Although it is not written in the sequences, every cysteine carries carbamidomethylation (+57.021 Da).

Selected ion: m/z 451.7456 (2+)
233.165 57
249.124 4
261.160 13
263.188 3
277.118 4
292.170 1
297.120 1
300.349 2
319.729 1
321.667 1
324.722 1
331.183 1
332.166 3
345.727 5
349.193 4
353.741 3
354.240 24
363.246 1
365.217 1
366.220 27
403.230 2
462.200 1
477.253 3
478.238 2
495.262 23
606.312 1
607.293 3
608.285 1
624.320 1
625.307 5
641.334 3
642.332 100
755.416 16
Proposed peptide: FLFEGQR[Label:13C(6)]
Conf.: near certain
Elemental formula: C36[13C]6H61N11O11 | Theoretical neutral mass: 901.4753 Da | Share of listed intensity explained: 82% | Cleavages seen: 4 of 6 | Observed mass: 901.477 Da | Order not shown by the fragments: G5-R7
Fragment ions: a2+ = 233.165, internal FE-CO = 249.124, b2+ = 261.160, internal FE = 277.118, y2-NH3+ = 292.170, y5++ = 321.667, y3-NH3+ = 349.193, y3+ = 366.220, internal FEGQ = 462.200, y4-H2O+ = 477.253, y4-NH3+ = 478.238, y4+ = 495.262, y5-H2O+ = 624.320, y5-NH3+ = 625.307, y5+ = 642.332, y6+ = 755.416

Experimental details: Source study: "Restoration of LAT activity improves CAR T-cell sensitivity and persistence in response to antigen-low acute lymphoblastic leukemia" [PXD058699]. Species of origin: Homo sapiens. Recorded for this sample: strain: Jurkat (CD22BBz CAR clone) co-incubated with NALM6; material: cells; time: 15 min co-incubation; extract: phosphopeptides (TiO2 and Fe-NTA enrichment); fraction: high pH fraction 11. Enzymatic digestion was performed using trypsin. Instrument: Q Exactive HF-X, HCD.